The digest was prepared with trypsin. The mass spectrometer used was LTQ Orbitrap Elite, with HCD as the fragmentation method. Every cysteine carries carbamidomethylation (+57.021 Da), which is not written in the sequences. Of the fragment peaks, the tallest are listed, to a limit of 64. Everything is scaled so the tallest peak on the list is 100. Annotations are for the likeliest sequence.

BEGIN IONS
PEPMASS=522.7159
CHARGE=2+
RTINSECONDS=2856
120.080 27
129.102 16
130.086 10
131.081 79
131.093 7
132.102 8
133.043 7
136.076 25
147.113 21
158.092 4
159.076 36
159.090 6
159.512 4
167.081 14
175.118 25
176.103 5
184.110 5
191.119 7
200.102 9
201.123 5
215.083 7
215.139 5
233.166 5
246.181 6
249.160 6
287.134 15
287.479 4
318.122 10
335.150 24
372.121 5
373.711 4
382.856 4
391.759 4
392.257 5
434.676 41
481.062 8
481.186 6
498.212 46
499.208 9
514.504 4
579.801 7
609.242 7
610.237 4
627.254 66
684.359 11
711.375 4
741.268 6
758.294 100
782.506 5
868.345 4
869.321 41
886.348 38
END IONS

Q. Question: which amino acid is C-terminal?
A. That is arginine (R).

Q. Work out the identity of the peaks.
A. 131.081 = a2, 133.043 = immonium C(cam), 136.076 = immonium Y, 158.092 = y1-NH3, 159.076 = b2, 175.118 = y1, 200.102 = AQ internal, 287.134 = b3, 318.122 = y2-NH3, 335.150 = y2, 434.676 = y6-H2O²⁺, 481.186 = y3-NH3, 498.212 = y3, 609.242 = y4-H2O, 627.254 = y4, 741.268 = y5-NH3, 758.294 = y5, 868.345 = y6-H2O, 869.321 = y6-NH3, 886.348 = y6

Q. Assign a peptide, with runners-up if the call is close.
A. SAQMEYCR
Estimated confidence: confident

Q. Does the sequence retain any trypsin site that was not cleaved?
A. No site was missed.

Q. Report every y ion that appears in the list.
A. y1, y2, y3, y4, y5 and y6.

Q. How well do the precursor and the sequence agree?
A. m/z calculated: 522.7155. Resulting error: +0.8 ppm.

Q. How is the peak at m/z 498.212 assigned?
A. m/z 498.212 = y3; the last 3 residues (YCR), charge 1+.